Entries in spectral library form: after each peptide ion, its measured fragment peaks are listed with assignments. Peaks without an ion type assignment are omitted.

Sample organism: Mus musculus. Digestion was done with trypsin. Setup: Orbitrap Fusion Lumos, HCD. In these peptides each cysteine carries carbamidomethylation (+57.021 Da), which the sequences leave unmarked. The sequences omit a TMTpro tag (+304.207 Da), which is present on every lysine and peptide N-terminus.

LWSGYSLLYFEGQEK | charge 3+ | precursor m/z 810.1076
120.08 331 imm. F
136.08 845 imm. Y
186.09 107 GQ internal
249.12 136 FE-CO internal
249.16 71 LY-CO internal
277.12 139 FE internal
277.16 54 LY internal
283.14 237 YF-CO internal
297.12 74 EGQ-H2O internal
305.21 234 whole tag
311.14 95 YF internal
315.13 55 EGQ internal
334.14 64 FEG internal
390.30 92 a1
418.30 411 b1
451.32 999 y1
477.27 51 YSLL internal
562.35 112 y2-H2O
580.36 568 y2
604.38 292 b2
691.41 324 b3
708.42 122 y3
730.42 68 b4-H2O
747.43 103 y4-H2O
748.43 639 b4
765.44 754 y4
876.47 96 y5-H2O
883.50 132 a5
894.48 310 y5
911.49 279 b5
970.53 53 a6
980.52 907 b6-H2O
998.53 607 b6
1041.55 248 y6
1093.60 222 b7-H2O
1111.61 457 b7
1204.62 94 y7
1224.70 392 b8
Probability: 99%

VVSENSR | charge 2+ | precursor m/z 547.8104
102.05 126 imm. E
112.09 202 imm. R-NH3
158.09 351 y1-NH3
175.12 999 y1
245.12 258 y2-NH3
305.21 733 whole tag
376.19 835 y3
376.29 232 a1
404.28 836 b1
503.35 576 b2
538.80 522 parent-H2O^2
590.39 490 b3
592.27 242 y5
691.34 567 y6
719.42 726 b4
833.47 283 b5
Probability: 99%

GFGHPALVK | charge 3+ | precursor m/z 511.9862
110.07 554 imm. H
120.08 22 imm. F
141.10 227 PA-CO internal
169.10 513 PA internal
185.13 23 AL internal
235.12 32 HP internal
282.18 281 PAL internal
305.22 118 whole tag
334.24 21 a1
352.20 683 b4^2
362.24 91 b1
381.25 33 PALV internal
400.72 154 b5^2
416.29 77 y5^2
436.24 444 b6^2
451.32 921 y1
481.31 58 a2
492.78 97 b7^2
509.31 188 b2
538.33 34 a3
550.39 732 y2
566.33 999 b3
663.47 544 y3
675.39 510 a4
703.39 604 b4
734.51 337 y4
831.57 259 y5
Probability: 99%

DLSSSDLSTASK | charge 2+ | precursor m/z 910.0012
305.21 240 whole tag
420.24 999 b1
451.32 452 y1
533.33 293 b2
538.35 587 y2
609.39 294 y3
620.36 342 b3
707.39 210 b4
710.44 234 y4
797.47 208 y5
1022.53 422 b7
1025.58 132 y7
1091.56 159 b8-H2O
1109.57 265 b8
1112.61 219 y8
1192.61 304 b9-H2O
1368.68 158 b11
Probability: 99%